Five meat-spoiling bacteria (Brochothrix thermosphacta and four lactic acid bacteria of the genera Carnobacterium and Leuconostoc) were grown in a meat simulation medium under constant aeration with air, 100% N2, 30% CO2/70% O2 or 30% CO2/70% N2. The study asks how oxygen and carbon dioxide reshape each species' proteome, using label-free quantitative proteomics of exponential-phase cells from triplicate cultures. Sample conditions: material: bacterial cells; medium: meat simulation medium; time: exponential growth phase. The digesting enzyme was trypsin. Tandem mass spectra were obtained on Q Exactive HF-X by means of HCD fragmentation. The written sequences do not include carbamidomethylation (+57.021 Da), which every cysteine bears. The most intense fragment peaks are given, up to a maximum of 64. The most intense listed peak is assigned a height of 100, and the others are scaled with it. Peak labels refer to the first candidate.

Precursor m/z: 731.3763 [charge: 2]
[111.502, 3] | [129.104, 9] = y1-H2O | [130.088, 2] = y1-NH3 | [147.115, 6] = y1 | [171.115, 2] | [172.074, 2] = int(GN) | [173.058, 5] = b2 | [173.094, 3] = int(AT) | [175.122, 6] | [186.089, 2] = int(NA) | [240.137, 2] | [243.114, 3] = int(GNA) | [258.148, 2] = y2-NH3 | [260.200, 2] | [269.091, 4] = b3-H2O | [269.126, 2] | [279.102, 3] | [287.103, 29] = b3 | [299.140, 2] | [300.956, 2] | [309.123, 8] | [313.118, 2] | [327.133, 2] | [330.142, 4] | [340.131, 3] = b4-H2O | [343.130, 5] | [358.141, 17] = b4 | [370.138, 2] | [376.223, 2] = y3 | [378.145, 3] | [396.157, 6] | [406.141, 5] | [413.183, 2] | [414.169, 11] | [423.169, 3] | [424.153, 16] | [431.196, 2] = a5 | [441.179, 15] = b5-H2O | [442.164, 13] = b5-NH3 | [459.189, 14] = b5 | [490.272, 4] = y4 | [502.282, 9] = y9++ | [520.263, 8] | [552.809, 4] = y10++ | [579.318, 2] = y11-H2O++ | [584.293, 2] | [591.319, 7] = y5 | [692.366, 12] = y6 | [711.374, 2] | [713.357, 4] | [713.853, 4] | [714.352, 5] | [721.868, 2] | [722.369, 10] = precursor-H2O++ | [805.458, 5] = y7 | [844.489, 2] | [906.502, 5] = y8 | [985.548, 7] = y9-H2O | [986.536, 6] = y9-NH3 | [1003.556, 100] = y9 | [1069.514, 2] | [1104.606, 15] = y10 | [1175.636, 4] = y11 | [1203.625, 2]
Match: DGNATPTLTTNTQK [99%]
Precursor error: +18.7 ppm
Share of listed intensity explained: 72%
Backbone bonds with an ion: 11 of 13
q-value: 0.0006
Species: Carnobacterium divergens
Measured neutral mass: 1460.738 Da
Order taken from the database: D1-G2, T12-Q13